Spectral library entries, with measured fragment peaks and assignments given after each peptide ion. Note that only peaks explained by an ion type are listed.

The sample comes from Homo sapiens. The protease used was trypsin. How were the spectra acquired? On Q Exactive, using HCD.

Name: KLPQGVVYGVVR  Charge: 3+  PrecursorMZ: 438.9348
136.076 82 immonium Y
175.119 40 y1
257.160 11 y2-NH3
274.187 10 y2
283.141 20 internal PQG
320.160 7 internal VYG
373.255 10 y3
382.207 28 internal PQGV
430.277 82 y4
481.277 10 internal PQGVV
507.292 11 b5-NH3
524.318 21 b5
593.339 100 y5
595.391 7 a6
606.361 13 b6-NH3
623.387 24 b6
692.407 55 y6
722.454 14 b7
Confidence: confident, 99%

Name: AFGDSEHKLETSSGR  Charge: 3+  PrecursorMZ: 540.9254
110.071 13 immonium H
120.081 100 immonium F
175.119 2 y1
177.101 1 internal FG-CO
191.118 82 a2
205.097 1 internal FG
219.113 15 b2
260.087 1 internal GDS
266.161 7 internal HK
267.108 2 internal EH
276.134 2 b3
319.171 3 y3
320.124 1 internal FGD
354.140 4 internal SEH
406.203 7 y4
439.239 2 y8^2
468.222 5 y13^3
482.235 3 internal SEHK
507.252 20 y5
507.769 24 y9^2
517.245 6 y14^3
563.286 3 y10-H2O^2
572.293 1 y10^2
606.801 1 y11-H2O^2
615.806 23 y11^2
636.293 24 y6
673.320 10 y12^2
692.824 12 y13-H2O^2
701.830 94 y13^2
749.377 42 y7
766.360 2 y14-H2O^2
775.365 15 y14^2
877.472 26 y8
1014.532 8 y9
Confidence: confident, 99%